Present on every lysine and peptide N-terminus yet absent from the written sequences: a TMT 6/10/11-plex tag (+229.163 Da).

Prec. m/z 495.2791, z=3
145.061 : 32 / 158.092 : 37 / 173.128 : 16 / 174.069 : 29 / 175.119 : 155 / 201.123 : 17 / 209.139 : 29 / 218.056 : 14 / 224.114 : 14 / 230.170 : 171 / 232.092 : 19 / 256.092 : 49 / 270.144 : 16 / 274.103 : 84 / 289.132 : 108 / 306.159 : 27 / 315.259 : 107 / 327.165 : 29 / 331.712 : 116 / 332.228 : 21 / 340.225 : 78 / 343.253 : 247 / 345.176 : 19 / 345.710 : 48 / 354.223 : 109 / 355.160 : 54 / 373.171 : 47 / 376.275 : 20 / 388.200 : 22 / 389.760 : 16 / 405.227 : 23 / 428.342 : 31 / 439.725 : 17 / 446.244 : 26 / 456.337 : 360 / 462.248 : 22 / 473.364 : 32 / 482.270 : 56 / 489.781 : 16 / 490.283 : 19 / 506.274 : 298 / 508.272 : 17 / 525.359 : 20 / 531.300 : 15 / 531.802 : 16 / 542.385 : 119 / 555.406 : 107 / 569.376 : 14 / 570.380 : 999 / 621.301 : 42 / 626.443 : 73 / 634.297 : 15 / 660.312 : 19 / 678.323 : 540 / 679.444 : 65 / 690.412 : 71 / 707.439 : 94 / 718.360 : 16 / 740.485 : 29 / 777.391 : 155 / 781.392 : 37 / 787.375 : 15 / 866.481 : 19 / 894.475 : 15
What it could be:
  ILNHVGDTVMR, probability 99%
Modified residues: only the fixed ones
Elemental formula: C61[13C]4H111N18[15N]O18S
Calculated monoisotopic mass: 1482.8180 Da
Mass error: -1.7 ppm
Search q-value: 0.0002
Protein match: Phospholipid scramblase (scramb1, Q9VT88)
Taxon: Drosophila melanogaster
Observed mass: 1482.815 Da
Residues the ladder does not order: none
Peaks accounted for:
| m/z | ion |
|---|---|
| 570.380 | b3 |
| 678.323 | y6 |
| 456.337 | b2 |
| 506.274 | y4 |
| 343.253 | b1 |
| 230.170 | whole tag |
| 175.119 | y1 |
| 777.391 | y7 |
| 542.385 | a3 |
| 354.223 | b4(2+) |
| 289.132 | y2-NH3 |
| 315.259 | a1 |
| 707.439 | b4 |
| 274.103 | int(GDT) |
| 690.412 | b4-NH3 |
| 679.444 | a4 |
| 256.092 | int(GDT-H2O) |
| 345.710 | b4-NH3(2+) |
| 373.171 | int(VGDT) |
| 621.301 | y5 |
| 158.092 | y1-NH3 |
| 428.342 | a2 |
| 306.159 | y2 |
| 405.227 | y3 |
| 388.200 | y3-NH3 |
| 490.283 | b7(2+) M+1 |
| 660.312 | y6-H2O |
| 201.123 | int(TV) |
| 489.781 | b7(2+) |
| 531.802 | b8-H2O(2+) M+1 |
| 173.128 | int(TV-CO) |
| 531.300 | b8-H2O(2+) |

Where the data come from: Sample source (organism): Drosophila melanogaster. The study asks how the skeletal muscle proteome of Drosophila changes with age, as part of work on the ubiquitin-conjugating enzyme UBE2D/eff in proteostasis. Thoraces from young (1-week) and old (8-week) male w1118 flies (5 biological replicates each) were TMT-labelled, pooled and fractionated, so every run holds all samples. Sample details: run type: fraction series; strain: w1118; material: thorax (skeletal muscle), male; mixed conditions: age 1 week and 8 weeks; fraction: 1. Proteins were proteolysed with trypsin. Measured on Orbitrap Fusion (HCD).